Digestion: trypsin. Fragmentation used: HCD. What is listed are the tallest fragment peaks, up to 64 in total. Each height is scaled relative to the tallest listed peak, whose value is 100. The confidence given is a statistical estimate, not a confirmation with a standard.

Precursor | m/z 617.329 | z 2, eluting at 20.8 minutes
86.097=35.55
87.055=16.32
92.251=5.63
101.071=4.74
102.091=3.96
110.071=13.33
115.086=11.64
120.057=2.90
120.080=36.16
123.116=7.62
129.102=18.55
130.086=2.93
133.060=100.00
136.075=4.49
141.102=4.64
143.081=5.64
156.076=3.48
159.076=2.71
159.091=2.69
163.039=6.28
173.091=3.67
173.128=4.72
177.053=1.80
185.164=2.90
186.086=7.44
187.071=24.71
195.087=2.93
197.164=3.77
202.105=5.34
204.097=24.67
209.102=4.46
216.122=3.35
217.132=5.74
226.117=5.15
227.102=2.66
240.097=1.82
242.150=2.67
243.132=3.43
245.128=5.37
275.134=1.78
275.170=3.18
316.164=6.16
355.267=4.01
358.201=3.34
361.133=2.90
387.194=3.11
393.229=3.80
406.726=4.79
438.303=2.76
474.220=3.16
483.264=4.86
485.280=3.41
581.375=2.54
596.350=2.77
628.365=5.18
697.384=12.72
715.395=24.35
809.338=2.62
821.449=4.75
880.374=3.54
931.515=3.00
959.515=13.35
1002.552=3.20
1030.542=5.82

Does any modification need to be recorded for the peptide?
Nope.

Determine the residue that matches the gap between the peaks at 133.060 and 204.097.
A residue mass of 71.037, that of alanine (A), matches the observed gap of 71.037.

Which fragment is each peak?
133.060 is y1, 204.097 is y2, 275.134 is y3, 355.267 is b3, 628.365 is b6, 715.395 is b7, 358.201 is b7^2, 406.726 is b8^2, 959.515 is b9, 1030.542 is b10, 186.086 is y2-H2O, 187.071 is y2-NH3, 438.303 is b4-H2O, 697.384 is b7-H2O, 931.515 is a9, 1002.552 is a10, 115.086 is int. AA-CO, 143.081 is int. AA, 159.076 is int. TG, 217.132 is int. PF-CO, 245.128 is int. PF, 316.164 is int. PFA, 361.133 is int. TGDS, 86.097 is imm(L/I), 87.055 is imm(N), 120.080 is imm(F)

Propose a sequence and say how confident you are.
- KLLTGDSPFAAN - confident, 99%

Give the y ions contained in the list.
y1, y2 and y3.